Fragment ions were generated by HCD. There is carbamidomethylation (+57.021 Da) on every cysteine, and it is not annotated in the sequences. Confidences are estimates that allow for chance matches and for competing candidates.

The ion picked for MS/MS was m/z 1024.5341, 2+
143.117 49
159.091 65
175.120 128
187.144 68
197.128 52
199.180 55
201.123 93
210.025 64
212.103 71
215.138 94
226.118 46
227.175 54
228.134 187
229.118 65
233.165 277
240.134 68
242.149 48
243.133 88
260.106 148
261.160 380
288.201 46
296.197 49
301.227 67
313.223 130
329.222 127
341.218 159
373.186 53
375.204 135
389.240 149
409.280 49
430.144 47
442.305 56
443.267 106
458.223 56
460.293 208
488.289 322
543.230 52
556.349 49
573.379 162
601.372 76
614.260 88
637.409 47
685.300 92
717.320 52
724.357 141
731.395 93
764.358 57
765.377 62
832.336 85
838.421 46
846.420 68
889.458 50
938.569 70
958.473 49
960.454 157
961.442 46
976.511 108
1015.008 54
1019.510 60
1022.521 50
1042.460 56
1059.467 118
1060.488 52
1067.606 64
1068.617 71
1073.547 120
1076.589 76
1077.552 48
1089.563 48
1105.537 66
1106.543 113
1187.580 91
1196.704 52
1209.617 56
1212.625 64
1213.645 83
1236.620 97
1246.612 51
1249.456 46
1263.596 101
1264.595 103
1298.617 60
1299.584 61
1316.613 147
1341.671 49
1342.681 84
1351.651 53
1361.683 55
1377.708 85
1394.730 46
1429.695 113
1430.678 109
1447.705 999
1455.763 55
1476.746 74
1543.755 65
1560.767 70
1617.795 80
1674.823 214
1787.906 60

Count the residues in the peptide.
Length: 18 residues.

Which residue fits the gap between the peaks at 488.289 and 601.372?
Here the gap is 113.083, a match for leucine or isoleucine (L/I) with its residue mass of 113.084.

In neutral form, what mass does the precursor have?
2047.054 Da, i.e. (m/z − 1.00728) × 2.

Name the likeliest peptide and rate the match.
LFIGGLPNYLNDDQVKEL 99%

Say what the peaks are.
228.134 = IGG internal | 233.165 = a2 | 243.133 = y2-H2O | 261.160 = b2 | 341.218 = IGGL internal | 375.204 = FIGG internal | 389.240 = y3 | 460.293 = a5 | 488.289 = b5 | 573.379 = a6 | 601.372 = b6 | 717.320 = PNYLND internal | 724.357 = y12++ | 731.395 = y6 | 846.420 = y7 | 960.454 = y8 | 1073.547 = y9 | 1236.620 = y10 | 1429.695 = y12-H2O | 1430.678 = y12-NH3 | 1447.705 = y12 | 1543.755 = b14-NH3 | 1560.767 = b14 | 1617.795 = y14 | 1674.823 = y15

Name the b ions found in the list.
b2, b5, b6 and b14.

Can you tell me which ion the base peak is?
At m/z 1447.705 the ion is y12, which denotes the last 12 residues (PNYLNDDQVKEL), charge 1+.

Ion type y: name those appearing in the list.
y3, y6, y7, y8, y9, y10, y12, y14 and y15.

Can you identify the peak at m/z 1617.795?
Peak m/z 1617.795 -> y14: the last 14 residues (GLPNYLNDDQVKEL), charge 1+.